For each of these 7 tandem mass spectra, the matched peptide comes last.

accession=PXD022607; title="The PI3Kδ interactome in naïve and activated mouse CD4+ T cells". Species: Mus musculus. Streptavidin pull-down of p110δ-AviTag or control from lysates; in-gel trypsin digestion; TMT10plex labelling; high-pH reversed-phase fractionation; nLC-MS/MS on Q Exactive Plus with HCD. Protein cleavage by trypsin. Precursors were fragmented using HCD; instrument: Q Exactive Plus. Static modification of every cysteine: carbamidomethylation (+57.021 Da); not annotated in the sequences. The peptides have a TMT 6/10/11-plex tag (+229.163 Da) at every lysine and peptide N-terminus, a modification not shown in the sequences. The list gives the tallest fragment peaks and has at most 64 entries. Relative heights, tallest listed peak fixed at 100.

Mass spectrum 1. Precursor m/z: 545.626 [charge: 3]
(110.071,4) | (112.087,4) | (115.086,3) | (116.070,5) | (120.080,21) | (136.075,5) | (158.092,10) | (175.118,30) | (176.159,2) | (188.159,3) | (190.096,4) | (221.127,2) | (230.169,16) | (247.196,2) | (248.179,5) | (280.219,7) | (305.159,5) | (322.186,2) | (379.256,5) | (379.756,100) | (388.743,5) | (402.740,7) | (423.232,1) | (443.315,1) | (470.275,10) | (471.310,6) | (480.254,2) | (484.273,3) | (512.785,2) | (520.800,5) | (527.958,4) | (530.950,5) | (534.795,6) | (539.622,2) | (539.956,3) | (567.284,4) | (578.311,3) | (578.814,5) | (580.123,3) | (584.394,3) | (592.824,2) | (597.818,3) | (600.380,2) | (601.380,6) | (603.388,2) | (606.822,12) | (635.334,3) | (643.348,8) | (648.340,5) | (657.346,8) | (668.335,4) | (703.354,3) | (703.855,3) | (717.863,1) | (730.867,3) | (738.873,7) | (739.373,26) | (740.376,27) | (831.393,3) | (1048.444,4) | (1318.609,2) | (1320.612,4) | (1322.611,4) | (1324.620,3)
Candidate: KGCYTSGTFR
Assignment confidence: almost certain
Lower-ranked matches: n/a
Chemical formula: C66[13C]8H117N17[15N]2O20S
Calculated monoisotopic mass: 1633.8652 Da
Intensity explained: 36%
Backbone bonds with an ion: 8 of 9
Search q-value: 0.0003
Observed mass: 1633.856 Da
Marked peaks: 112.087 = imm R-NH3, 120.080 = imm F, 136.075 = imm Y, 158.092 = y_1-NH3+, 175.118 = y_1+, 230.169 = cleaved tag, 305.159 = y_2-NH3+, 322.186 = y_2+, 402.740 = b_3++, 423.232 = y_3+, 480.254 = y_4+, 484.273 = b_4++, 534.795 = b_5++, 539.622 = parent-H2O+++, 539.956 = parent-NH3+++, 567.284 = y_5+, 578.311 = b_6++, 597.818 = b_7-H2O++, 606.822 = b_7++, 648.340 = b_8-H2O++, 657.346 = b_8++, 668.335 = y_6+, 831.393 = y_7+, 1048.444 = y_9+

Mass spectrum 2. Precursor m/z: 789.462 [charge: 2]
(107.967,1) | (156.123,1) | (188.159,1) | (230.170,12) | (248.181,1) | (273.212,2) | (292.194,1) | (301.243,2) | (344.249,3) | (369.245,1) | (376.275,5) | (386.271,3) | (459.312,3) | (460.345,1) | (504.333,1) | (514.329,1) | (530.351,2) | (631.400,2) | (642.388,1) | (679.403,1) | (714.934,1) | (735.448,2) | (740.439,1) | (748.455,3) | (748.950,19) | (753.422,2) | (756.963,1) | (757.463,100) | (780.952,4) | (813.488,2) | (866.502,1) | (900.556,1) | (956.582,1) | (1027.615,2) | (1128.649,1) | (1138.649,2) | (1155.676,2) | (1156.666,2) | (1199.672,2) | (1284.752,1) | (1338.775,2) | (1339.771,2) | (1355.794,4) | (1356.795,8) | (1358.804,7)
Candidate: RQQQLTAM(+15.99)K
Assignment confidence: highly likely
Lower-ranked matches: n/a
Chemical formula: C61[13C]8H122N18[15N]2O19S
Calculated monoisotopic mass: 1576.9125 Da
Intensity explained: 62%
Backbone bonds with an ion: 4 of 8
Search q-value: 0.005
Observed mass: 1576.909 Da
Marked peaks: 230.170 = cleaved tag, 376.275 = y_1+, 386.271 = b_1+, 459.312 = y_2-CH4SO+, 514.329 = b_2+, 530.351 = y_3-CH4SO+, 631.400 = y_4-CH4SO+, 642.388 = b_3+, 753.422 = b_4-NH3+, 757.463 = parent-CH4SO++, 780.952 = parent-NH3++, 866.502 = b_5-NH3+, 1138.649 = b_8-CH4SO+

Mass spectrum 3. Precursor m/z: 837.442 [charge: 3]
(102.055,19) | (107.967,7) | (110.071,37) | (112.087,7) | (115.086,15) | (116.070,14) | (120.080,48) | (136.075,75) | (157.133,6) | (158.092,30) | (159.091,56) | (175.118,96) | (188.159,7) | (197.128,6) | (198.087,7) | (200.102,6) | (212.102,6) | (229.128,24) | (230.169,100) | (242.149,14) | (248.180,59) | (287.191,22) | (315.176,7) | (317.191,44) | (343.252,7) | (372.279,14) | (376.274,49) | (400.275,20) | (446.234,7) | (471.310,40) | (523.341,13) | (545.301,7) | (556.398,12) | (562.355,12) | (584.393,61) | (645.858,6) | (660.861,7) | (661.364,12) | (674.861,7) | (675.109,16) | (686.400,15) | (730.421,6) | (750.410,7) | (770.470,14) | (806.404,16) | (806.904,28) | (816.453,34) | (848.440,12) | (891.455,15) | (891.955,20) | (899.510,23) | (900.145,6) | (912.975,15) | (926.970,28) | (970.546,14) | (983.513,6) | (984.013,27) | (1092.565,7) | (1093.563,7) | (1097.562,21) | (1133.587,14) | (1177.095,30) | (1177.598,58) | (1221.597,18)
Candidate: GLAIWEAYREFESAIVEAAR
Assignment confidence: almost certain
Lower-ranked matches: n/a
Chemical formula: C112[13C]4H177N28[15N]O33
Calculated monoisotopic mass: 2509.3168 Da
Intensity explained: 64%
Backbone bonds with an ion: 16 of 19
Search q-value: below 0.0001
Observed mass: 2509.304 Da
Marked peaks: 102.055 = imm E, 112.087 = imm R-NH3, 120.080 = imm F, 136.075 = imm Y, 158.092 = y_1-NH3+, 159.091 = imm W, 175.118 = y_1+, 229.128 = y_2-NH3+, 230.169 = cleaved tag, 287.191 = b_1+, 317.191 = y_3+, 372.279 = a_2+, 400.275 = b_2+, 446.234 = y_4+, 471.310 = b_3+, 545.301 = y_5+, 556.398 = a_4+, 584.393 = b_4+, 770.470 = b_5+, 806.404 = y_14++, 806.904 = y_14++ iso1, 816.453 = y_8+, 891.455 = b_13++, 891.955 = b_13++ iso1, 899.510 = b_6+, 926.970 = b_14++, 970.546 = b_7+, 983.513 = b_15++, 1092.565 = y_10+, 1093.563 = y_10+ iso1, 1097.562 = b_17++, 1221.597 = y_11+

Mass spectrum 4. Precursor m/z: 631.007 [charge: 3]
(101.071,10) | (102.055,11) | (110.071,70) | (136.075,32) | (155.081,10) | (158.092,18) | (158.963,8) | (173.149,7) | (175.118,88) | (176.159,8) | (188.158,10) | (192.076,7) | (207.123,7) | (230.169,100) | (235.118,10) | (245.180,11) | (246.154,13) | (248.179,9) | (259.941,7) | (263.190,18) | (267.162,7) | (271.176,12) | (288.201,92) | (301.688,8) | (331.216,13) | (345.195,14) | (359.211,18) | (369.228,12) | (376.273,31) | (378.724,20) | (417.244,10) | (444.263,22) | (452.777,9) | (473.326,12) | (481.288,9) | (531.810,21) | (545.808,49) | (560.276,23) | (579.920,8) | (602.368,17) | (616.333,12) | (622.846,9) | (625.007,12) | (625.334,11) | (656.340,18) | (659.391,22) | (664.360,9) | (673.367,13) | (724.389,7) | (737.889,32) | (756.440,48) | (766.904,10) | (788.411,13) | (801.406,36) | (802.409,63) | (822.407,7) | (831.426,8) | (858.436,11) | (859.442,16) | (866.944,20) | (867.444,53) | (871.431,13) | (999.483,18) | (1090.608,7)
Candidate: ETSKGEPGTEEIR
Assignment confidence: almost certain
Lower-ranked matches: n/a
Chemical formula: C74[13C]8H137N19[15N]2O29
Calculated monoisotopic mass: 1890.0100 Da
Intensity explained: 50%
Backbone bonds with an ion: 9 of 12
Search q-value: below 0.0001
Observed mass: 1889.999 Da
Marked peaks: 102.055 = imm E, 155.081 = int PG, 158.092 = y_1-NH3+, 175.118 = y_1+, 230.169 = cleaved tag, 271.176 = y_2-NH3+, 288.201 = y_2+, 331.216 = a_1+, 359.211 = b_1+, 417.244 = y_3+, 444.263 = b_4-NH3++, 452.777 = b_4++, 481.288 = b_5++, 545.808 = b_6++, 622.846 = b_8++, 625.007 = parent-H2O+++, 625.334 = parent-NH3+++, 664.360 = b_9-H2O++, 673.367 = b_9++, 737.889 = b_10++, 766.904 = y_12++, 801.406 = y_7+, 802.409 = b_11++, 1090.608 = b_6+

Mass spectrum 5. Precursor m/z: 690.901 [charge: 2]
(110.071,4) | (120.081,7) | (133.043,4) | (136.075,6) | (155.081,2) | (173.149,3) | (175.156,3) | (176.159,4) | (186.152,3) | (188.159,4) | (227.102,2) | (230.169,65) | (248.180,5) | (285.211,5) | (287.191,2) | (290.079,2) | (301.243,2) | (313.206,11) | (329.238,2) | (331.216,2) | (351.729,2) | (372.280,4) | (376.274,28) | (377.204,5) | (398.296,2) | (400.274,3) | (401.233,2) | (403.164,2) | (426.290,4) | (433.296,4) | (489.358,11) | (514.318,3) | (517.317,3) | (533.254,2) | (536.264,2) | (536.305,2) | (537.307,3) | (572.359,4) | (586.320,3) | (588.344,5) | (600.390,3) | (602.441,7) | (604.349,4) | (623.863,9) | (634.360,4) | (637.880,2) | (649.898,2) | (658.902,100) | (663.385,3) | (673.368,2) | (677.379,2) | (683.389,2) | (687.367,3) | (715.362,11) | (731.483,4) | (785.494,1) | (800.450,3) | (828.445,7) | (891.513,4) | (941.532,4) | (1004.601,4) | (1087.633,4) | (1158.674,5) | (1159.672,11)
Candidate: M(+15.99)LCEILK
Assignment confidence: highly likely
Lower-ranked matches: n/a
Chemical formula: C55[13C]8H111N11[15N]2O16S2
Calculated monoisotopic mass: 1379.7922 Da
Intensity explained: 60%
Backbone bonds with an ion: 6 of 6
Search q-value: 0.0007
Observed mass: 1379.787 Da
Marked peaks: 133.043 = imm C(cam), 230.169 = cleaved tag, 376.274 = y_1+, 377.204 = b_1+, 426.290 = b_2-CH4SO+, 489.358 = y_2+, 586.320 = b_3-CH4SO+, 602.441 = y_3+, 658.902 = parent-CH4SO++, 715.362 = b_4-CH4SO+, 731.483 = y_4+, 828.445 = b_5-CH4SO+, 891.513 = y_5+, 941.532 = b_6-CH4SO+, 1004.601 = y_6+

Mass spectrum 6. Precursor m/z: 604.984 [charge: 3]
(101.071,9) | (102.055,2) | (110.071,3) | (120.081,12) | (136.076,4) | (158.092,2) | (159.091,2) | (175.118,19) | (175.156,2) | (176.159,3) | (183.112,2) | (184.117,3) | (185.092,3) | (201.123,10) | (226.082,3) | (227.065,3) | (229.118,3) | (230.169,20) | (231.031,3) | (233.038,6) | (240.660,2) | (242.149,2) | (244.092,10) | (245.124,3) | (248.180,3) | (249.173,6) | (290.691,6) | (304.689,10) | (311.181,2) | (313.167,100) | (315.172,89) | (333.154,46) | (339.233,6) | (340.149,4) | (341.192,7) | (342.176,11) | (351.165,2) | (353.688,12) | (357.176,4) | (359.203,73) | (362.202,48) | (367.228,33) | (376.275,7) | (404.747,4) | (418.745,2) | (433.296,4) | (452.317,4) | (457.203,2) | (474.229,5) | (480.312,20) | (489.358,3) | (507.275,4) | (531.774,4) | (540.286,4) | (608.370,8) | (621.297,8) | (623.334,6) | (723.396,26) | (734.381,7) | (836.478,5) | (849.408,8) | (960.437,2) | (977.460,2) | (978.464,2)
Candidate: HLQDLQDLFDPSR
Assignment confidence: almost certain
Lower-ranked matches: n/a
Chemical formula: C77[13C]4H126N21[15N]O25
Calculated monoisotopic mass: 1811.9369 Da
Intensity explained: 57%
Backbone bonds with an ion: 11 of 12
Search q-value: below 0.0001
Observed mass: 1811.930 Da
Marked peaks: 101.071 = imm Q, 110.071 = imm H, 120.081 = imm F, 158.092 = y_1-NH3+, 175.118 = y_1+, 184.117 = b_1++, 185.092 = int PS, 201.123 = int DL-CO, 229.118 = int DL, 230.169 = cleaved tag, 240.660 = b_2++, 242.149 = int LQ, 244.092 = int QD, 245.124 = y_2-NH3+, 304.689 = b_3++, 339.233 = a_1+, 341.192 = y_3-H2O+, 342.176 = y_3-NH3+, 353.688 = b_4-NH3++, 357.176 = int LQD, 359.203 = y_3+, 362.202 = b_4++, 367.228 = b_1+, 418.745 = b_5++, 452.317 = a_2+, 457.203 = y_4-NH3+, 474.229 = y_4+, 480.312 = b_2+, 531.774 = b_7-NH3++, 540.286 = b_7++, 608.370 = b_3+, 621.297 = y_5+, 723.396 = b_4+, 734.381 = y_6+, 836.478 = b_5+, 849.408 = y_7+, 960.437 = y_8-NH3+, 977.460 = y_8+, 978.464 = y_8+ iso1

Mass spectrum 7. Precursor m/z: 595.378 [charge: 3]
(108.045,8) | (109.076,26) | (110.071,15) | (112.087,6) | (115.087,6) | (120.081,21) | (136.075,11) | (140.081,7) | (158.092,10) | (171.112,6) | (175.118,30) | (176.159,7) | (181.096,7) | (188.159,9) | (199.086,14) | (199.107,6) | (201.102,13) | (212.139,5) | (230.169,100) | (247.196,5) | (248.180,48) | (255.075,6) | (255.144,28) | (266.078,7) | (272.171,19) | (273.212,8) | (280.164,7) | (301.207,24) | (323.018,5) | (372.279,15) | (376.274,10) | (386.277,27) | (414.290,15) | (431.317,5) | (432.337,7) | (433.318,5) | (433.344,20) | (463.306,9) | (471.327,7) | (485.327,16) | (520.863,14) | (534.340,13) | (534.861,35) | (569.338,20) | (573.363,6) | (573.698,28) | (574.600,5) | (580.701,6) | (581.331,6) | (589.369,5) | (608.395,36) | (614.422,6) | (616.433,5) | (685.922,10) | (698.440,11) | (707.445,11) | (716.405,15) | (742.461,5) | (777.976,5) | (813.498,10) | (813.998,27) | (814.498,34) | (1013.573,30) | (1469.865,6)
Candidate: ALKPTVFPTVPR
Assignment confidence: almost certain
Lower-ranked matches: n/a
Chemical formula: C79[13C]8H144N18[15N]2O19
Calculated monoisotopic mass: 1783.1126 Da
Intensity explained: 51%
Backbone bonds with an ion: 9 of 11
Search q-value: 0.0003
Observed mass: 1783.112 Da
Marked peaks: 112.087 = imm R-NH3, 120.081 = imm F, 158.092 = y_1-NH3+, 175.118 = y_1+, 230.169 = cleaved tag, 255.144 = y_2-NH3+, 272.171 = y_2+, 273.212 = a_1+, 301.207 = b_1+, 386.277 = b_3++, 414.290 = b_2+, 485.327 = b_5++, 534.861 = b_6++, 569.338 = y_5+, 589.369 = parent-H2O+++, 608.395 = b_7++, 685.922 = y_10++, 698.440 = b_9-H2O++, 707.445 = b_9++, 716.405 = y_6+, 742.461 = y_11++, 1013.573 = y_9+